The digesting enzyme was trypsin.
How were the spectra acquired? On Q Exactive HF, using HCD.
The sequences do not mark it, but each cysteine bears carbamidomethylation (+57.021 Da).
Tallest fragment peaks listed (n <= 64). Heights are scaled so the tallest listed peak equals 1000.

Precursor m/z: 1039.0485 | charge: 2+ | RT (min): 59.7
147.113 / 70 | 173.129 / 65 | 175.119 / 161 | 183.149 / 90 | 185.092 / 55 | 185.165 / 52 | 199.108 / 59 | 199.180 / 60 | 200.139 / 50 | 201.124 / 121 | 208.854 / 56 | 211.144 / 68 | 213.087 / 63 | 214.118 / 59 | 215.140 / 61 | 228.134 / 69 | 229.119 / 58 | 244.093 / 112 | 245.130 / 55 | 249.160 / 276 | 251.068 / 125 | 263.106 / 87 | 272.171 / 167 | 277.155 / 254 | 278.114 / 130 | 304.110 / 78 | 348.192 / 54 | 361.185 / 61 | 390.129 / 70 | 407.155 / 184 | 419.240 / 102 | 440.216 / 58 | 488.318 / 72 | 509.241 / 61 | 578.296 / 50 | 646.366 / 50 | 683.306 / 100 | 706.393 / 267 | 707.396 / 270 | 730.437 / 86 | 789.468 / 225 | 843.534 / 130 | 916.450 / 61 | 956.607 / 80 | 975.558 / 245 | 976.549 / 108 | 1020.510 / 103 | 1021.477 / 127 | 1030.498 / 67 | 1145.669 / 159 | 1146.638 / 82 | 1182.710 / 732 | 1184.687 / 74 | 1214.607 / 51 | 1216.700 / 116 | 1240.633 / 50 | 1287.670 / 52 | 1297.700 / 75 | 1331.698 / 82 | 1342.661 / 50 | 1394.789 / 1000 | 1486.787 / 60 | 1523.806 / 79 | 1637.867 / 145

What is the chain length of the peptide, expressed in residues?
Its length is 17 residues.

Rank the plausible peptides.
YLYNEPDPEILLESLLR
Confidence in the match: firm, 99%

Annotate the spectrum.
  175.119 y1
  488.318 y4
  730.437 y6
  843.534 y7
  956.607 y8
  1182.710 y10
  1394.789 y12
  1523.806 y13
  1637.867 y14
  277.155 b2
  440.216 b3
  683.306 b5
  249.160 a2
  407.155 int YNE

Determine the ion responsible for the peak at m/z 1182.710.
The peak at m/z 1182.710 belongs to y10, i.e. the last 10 residues (PEILLESLLR), charge 1+.

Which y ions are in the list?
y1, y4, y6, y7, y8, y10, y12, y13 and y14.

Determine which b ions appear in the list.
b2, b3 and b5.